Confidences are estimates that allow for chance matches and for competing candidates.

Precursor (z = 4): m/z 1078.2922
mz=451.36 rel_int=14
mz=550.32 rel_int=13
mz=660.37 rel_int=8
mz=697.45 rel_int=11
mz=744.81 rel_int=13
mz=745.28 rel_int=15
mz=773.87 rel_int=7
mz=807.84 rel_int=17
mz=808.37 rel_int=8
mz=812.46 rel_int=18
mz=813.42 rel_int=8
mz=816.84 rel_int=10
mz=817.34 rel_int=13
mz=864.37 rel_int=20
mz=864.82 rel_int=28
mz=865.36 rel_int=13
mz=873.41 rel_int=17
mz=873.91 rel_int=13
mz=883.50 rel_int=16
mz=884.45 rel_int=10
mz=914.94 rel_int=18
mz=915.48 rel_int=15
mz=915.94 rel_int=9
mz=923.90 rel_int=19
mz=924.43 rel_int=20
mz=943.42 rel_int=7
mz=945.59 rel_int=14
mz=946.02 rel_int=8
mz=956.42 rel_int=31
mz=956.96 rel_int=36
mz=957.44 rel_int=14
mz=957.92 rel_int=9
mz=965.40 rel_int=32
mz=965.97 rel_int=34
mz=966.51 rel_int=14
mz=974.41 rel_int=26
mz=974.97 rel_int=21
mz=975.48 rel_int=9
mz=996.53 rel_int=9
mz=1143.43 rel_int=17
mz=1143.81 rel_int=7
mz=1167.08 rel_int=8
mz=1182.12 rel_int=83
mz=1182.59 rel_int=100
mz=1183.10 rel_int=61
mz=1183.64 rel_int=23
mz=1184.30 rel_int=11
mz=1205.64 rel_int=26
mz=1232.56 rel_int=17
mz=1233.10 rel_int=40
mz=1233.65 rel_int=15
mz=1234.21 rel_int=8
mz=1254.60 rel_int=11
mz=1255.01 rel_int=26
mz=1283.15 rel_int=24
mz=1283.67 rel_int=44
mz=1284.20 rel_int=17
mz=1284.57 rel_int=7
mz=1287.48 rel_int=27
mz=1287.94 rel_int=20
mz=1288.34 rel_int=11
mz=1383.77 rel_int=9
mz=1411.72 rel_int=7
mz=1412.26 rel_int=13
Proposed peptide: (tmtpro)-NLQHYYSYDGSLTTPPC(cam)TENVHWFVLADFVK(tmtpro)
Conf.: 90%
Monoisotopic mass: 4309.1440 Da
Error: -1.0 ppm
Share of listed intensity explained: 30%
Backbone bonds with an ion: 13 of 30
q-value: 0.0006
Neutral mass: 4309.140 Da
Residues the ladder does not order: N1-Q3, H4-D9, P15-V25
Annotated peaks:
451.36	y1
550.32	y2
660.37	b3
697.45	y3
744.81	b9²⁺
773.87	b10²⁺
812.46	y4
813.42	y4+i
816.84	b11²⁺
873.41	b12²⁺
883.50	y5
884.45	y5+i
923.90	b13²⁺
943.42	b5-NH3
996.53	y6
1167.08	b27³⁺
1182.59	y17²⁺
1233.10	y18²⁺
1283.15	y19²⁺
1287.48	b30³⁺

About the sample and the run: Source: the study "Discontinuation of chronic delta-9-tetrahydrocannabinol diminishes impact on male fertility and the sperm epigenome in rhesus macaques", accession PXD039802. Species of origin: Macaca mulatta. Experimental condition: run type: fraction series; material: seminal fluid; mixed conditions: pre-THC, moderate THC, heavy THC and post-discontinuation samples plus pooled reference. Digestion of the proteins employed trypsin. Instrument | Orbitrap Fusion. The fragment scans are low resolution (about ±0.5 m/z).